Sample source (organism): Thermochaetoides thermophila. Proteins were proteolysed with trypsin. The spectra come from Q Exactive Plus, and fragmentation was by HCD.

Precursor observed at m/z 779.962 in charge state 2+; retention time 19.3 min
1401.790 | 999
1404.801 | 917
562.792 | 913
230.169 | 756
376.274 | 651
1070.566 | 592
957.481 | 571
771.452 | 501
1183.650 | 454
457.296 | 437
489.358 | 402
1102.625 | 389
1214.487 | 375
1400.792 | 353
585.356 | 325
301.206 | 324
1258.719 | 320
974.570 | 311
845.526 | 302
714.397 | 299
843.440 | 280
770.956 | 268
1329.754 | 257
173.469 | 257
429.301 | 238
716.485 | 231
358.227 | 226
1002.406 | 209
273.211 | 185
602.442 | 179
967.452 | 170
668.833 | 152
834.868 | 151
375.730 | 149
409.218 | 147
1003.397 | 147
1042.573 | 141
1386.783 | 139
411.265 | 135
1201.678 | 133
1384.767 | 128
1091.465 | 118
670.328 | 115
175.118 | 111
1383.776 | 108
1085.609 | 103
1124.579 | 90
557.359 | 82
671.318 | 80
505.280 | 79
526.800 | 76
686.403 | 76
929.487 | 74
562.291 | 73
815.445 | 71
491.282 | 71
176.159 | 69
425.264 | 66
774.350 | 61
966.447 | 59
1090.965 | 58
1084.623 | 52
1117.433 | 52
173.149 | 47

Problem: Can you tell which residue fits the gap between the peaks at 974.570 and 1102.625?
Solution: They sit 128.055 apart, and that matches glutamine (Q) (residue mass 128.059).

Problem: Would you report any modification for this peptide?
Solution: Yes, it bears a TMT 6/10/11-plex tag on the N-terminus and a TMT 6/10/11-plex tag on K10.

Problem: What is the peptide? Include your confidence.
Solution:
* [+229.1629]-AGVQEENILK[+229.1629] (0.99)

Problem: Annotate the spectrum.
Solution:
| m/z | ion |
|---|---|
| 230.169 | tag ion |
| 273.211 | a1 |
| 301.206 | b1 |
| 358.227 | b2 |
| 376.274 | y1 |
| 429.301 | a3 |
| 457.296 | b3 |
| 489.358 | y2 |
| 557.359 | a4 |
| 585.356 | b4 |
| 602.442 | y3 |
| 686.403 | a5 |
| 714.397 | b5 |
| 716.485 | y4 |
| 770.956 | p-H2O^2 |
| 771.452 | p-NH3^2 |
| 815.445 | a6 |
| 843.440 | b6 |
| 845.526 | y5 |
| 929.487 | a7 |
| 957.481 | b7 |
| 974.570 | y6 |
| 1042.573 | a8 |
| 1070.566 | b8 |
| 1084.623 | y7-H2O |
| 1085.609 | y7-NH3 |
| 1102.625 | y7 |
| 1183.650 | b9 |
| 1258.719 | y9 |

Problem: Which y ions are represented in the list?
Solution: y1, y2, y3, y4, y5, y6, y7 and y9.

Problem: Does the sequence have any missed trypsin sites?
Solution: No site was missed.

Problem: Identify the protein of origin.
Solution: Saccharopine dehydrogenase [NAD(+), L-lysine-forming] (CTHT_0060440, G0SF14, Chaetomium thermophilum), residues 214 to 223.

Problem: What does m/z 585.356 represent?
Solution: The peak at m/z 585.356 is the ion b4, which here means the first 4 residues (AGVQ), charge 1+.